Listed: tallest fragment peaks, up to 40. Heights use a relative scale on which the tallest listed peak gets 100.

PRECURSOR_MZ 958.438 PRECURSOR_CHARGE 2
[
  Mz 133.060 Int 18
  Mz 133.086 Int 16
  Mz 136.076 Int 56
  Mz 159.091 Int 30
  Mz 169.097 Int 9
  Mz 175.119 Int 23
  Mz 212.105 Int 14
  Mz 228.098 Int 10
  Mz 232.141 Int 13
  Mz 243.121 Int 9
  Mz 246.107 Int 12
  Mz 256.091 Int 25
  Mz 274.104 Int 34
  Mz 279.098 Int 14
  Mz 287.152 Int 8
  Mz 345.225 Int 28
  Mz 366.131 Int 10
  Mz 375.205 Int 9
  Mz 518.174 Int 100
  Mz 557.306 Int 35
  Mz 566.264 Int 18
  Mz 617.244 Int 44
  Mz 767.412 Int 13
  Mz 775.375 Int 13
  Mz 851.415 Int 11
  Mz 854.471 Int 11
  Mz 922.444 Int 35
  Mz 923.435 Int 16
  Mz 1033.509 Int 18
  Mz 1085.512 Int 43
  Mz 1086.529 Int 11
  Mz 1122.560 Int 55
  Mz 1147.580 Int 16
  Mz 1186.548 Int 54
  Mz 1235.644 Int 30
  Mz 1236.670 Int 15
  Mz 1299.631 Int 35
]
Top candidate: (+57.02)-SEEDVLTYAM(+15.99)FPDIGR
Confidence in the match: 50%
Also possible: SE(+57.02)EDVLTYAM(+15.99)FPDIGR (25%)
The fragments leave the site open.
Neutral mass: 1914.861 Da
Labelled peaks for the first candidate: 136.076: immonium Y; 175.119: y1; 232.141: y2; 246.107: a2; 256.091: b2-H2O; 274.104: b2; 345.225: y3; 518.174: b4; 557.306: y5; 617.244: b5; 851.415: y7; 922.444: y8; 1085.512: y9; 1122.560: y10-CH4SO; 1186.548: y10; 1235.644: y11-CH4SO; 1299.631: y11

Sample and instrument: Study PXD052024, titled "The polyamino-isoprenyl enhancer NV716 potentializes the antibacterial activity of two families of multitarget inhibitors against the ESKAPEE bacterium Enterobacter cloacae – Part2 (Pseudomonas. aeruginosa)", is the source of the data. Organism of origin: Pseudomonas aeruginosa BWHPSA046. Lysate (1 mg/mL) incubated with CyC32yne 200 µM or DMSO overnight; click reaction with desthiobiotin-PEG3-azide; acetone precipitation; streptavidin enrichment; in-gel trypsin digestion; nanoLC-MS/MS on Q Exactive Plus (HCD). The sample: strain: PAO1; material: total cell lysate; extract: streptavidin enrichment of desthiobiotin-clicked proteins. Proteins were proteolysed with trypsin. Tandem mass spectra were obtained on Q Exactive Plus. Fragment m/z values are singly charged equivalents where a charge could be assigned, and as recorded otherwise.